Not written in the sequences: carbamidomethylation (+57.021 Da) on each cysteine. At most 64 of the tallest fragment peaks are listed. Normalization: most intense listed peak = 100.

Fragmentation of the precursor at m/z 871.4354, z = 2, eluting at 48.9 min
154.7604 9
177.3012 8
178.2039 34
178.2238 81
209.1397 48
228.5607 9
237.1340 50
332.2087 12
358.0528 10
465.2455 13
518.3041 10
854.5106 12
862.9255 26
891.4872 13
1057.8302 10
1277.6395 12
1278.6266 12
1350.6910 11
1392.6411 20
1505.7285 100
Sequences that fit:
#1 HVLDNSGEWSVTK(+114.04)R, probability 90%
PTMs: a diglycine remnant of ubiquitin on K13; Elemental formula: C74H116N24O25; Precursor mass error: +1.1 ppm; Intensity explained: 56%; Backbone bonds with an ion: 4 of 13; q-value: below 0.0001; Measured neutral mass: 1740.856 Da
Peak annotations:
m/z 518.3041: y3 +TK(+114.04)R
m/z 1392.6411: y11
m/z 1505.7285: y12 +L
m/z 237.1340: b2 +HV
m/z 465.2455: b4 +LD
m/z 332.2087: b3-H2O
m/z 209.1397: a2
m/z 862.9255: p-NH3++

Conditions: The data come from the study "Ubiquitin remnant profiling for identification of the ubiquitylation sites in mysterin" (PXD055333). Source organism: Homo sapiens. Digestion was done with trypsin. Run on Orbitrap Fusion Lumos, fragmented with HCD.